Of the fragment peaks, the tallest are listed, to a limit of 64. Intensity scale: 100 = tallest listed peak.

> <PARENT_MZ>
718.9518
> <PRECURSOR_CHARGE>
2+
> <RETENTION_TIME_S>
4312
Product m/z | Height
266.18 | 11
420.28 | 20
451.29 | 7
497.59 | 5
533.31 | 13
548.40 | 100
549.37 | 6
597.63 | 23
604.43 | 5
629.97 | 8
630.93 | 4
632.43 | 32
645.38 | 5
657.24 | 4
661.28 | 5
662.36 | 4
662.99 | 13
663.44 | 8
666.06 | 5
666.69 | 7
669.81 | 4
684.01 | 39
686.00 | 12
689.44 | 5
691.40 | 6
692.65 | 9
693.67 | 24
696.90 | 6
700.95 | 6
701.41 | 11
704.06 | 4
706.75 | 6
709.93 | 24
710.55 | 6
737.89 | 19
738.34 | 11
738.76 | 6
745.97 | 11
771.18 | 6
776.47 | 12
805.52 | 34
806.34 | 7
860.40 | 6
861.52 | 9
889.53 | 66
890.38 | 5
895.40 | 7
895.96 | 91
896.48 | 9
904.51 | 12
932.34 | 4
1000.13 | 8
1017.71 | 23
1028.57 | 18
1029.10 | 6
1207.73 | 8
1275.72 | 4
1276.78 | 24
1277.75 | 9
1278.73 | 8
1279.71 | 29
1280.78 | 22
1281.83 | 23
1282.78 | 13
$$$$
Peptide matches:
1) [TMTpro]-DLVSGLPK[TMTpro]: 99%
Explained intensity: 41%; Backbone bonds with an ion: 6 of 7; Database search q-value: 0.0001; Source protein: Cell shape-determining protein MreB (mreB, A0A291Q8E6)
Ions assigned:
| m/z | ion |
|---|---|
| 451.29 | y1+ |
| 548.40 | y2+ |
| 805.52 | y5+ |
| 904.51 | y6+ |
| 1017.71 | y7+ |
| 420.28 | b1+ |
| 533.31 | b2+ |
| 632.43 | b3+ |
| 776.47 | b5+ |
| 889.53 | b6+ |
| 701.41 | b4-H2O+ |
| 604.43 | a3+ |
| 691.40 | a4+ |
| 861.52 | a6+ |
| 709.93 | parent-H2O++ |
| 549.37 | y2+ isotope |
| 806.34 | y5+ isotope |
| 890.38 | b6+ isotope |

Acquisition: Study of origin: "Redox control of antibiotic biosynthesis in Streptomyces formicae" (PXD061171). The sample analysed here came from Streptomyces formicae. Sample conditions: material: whole-cell biomass; medium: SFM agar; time: 5 days growth. Proteins were subjected to digestion with trypsin. MS/MS on Orbitrap Eclipse, fragmentation by CID. Fragments were measured at unit resolution, so match them within 0.5 m/z.